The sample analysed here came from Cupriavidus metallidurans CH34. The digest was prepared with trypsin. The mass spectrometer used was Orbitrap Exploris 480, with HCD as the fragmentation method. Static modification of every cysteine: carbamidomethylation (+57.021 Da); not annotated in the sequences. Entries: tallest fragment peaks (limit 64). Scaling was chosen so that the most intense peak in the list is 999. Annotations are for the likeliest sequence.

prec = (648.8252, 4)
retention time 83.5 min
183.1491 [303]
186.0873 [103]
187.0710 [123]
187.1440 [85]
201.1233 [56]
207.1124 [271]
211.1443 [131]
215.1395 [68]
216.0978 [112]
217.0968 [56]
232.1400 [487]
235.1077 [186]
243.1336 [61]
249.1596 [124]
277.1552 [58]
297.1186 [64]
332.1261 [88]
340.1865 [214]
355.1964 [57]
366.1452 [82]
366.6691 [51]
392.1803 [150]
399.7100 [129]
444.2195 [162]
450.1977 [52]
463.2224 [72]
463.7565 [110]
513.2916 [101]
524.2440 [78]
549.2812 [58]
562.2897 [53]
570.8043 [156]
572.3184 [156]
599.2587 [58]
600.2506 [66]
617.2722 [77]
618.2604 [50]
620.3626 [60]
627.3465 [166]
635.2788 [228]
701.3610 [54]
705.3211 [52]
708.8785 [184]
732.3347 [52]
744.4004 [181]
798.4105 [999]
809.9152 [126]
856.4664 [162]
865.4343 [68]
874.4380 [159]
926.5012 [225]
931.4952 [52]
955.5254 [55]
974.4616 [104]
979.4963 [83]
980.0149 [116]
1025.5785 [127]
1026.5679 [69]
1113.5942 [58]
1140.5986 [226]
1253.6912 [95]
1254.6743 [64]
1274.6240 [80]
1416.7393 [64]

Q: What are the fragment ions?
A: 232.1400 is y2 +GR, 444.2195 is y4 +PN(deam), 572.3184 is y5 +K, 701.3610 is y6 +E, 798.4105 is y7 +P, 399.7100 is y7^2, 926.5012 is y8 +K, 463.7565 is y8^2, 1025.5785 is y9 +V, 513.2916 is y9^2, 1140.5986 is y10 +D, 570.8043 is y10^2, 1253.6912 is y11 +I, 627.3465 is y11^2, 1416.7393 is y12 +Y, 708.8785 is y12^2, 744.4004 is y13^2 +A, 809.9152 is y14^2 +M, 874.4380 is y15^2 +E, 979.4963 is y17^2 +PL, 235.1077 is b2 +FS, 450.1977 is b4 +SQ, 635.2788 is b6 +GQ, 732.3347 is b7 +P, 974.4616 is b9 +LE, 562.2897 is y10-NH3^2, 865.4343 is y15-H2O^2, 217.0968 is b2-H2O, 617.2722 is b6-H2O, 618.2604 is b6-NH3, 207.1124 is a2, 183.1491 is internal PL-CO, 186.0873 is internal QG, 211.1443 is internal PL, 215.1395 is internal LE-CO, 216.0978 is internal SQ, 243.1336 is internal LE, 249.1596 is internal YI-CO, 277.1552 is internal YI, 332.1261 is internal EMA, 340.1865 is internal PLE, 355.1964 is internal KPE, 366.1452 is internal MAY, 392.1803 is internal YID, 463.2224 is internal AYID

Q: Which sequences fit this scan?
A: FSSQGQPLEMAYIDVKPEKPN(deam)GR (high)